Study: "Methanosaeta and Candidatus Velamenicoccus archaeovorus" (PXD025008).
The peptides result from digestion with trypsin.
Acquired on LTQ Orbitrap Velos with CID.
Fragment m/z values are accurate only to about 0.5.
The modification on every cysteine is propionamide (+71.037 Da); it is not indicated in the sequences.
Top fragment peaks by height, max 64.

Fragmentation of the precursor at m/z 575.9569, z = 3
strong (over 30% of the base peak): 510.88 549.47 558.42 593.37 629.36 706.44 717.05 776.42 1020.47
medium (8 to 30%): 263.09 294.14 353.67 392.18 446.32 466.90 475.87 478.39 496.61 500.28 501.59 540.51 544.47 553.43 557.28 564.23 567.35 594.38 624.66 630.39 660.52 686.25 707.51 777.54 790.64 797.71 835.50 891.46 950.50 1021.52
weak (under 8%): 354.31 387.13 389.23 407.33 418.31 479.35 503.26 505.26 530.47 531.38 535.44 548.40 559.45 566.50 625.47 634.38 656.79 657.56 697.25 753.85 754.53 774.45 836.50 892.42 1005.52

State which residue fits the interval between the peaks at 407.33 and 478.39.
The residue matching the gap of 71.06 is alanine (A), residue mass 71.04.

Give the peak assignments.
294.14 y2 +FK | 407.33 y3 +I | 478.39 y4 +A | 593.37 y5 +D | 706.44 y6 +I | 835.50 y7 +E | 418.31 y7 2+ | 950.50 y8 +D | 475.87 y8 2+ | 549.47 y9 2+ +F | 387.13 b3 +KEE | 500.28 b4 +L | 629.36 b5 +E | 776.42 b6 +F | 891.46 b7 +D | 446.32 b7 2+ | 1020.47 b8 +E | 510.88 b8 2+ | 567.35 b9 2+ +I | 660.52 b11 2+ +DA | 717.05 b12 2+ +I | 466.90 y8-H2O 2+ | 540.51 y9-H2O 2+ | 558.42 b9-H2O 2+ | 790.64 b13 2+ or y13-H2O 2+ | 479.35 y4 13C | 594.38 y5 13C | 630.39 b5 13C | 707.51 y6 13C | 777.54 b6 13C | 836.50 y7 13C | 892.42 b7 13C | 1021.52 b8 13C

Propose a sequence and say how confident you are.
- KEELEFDEIDAIFK | 99%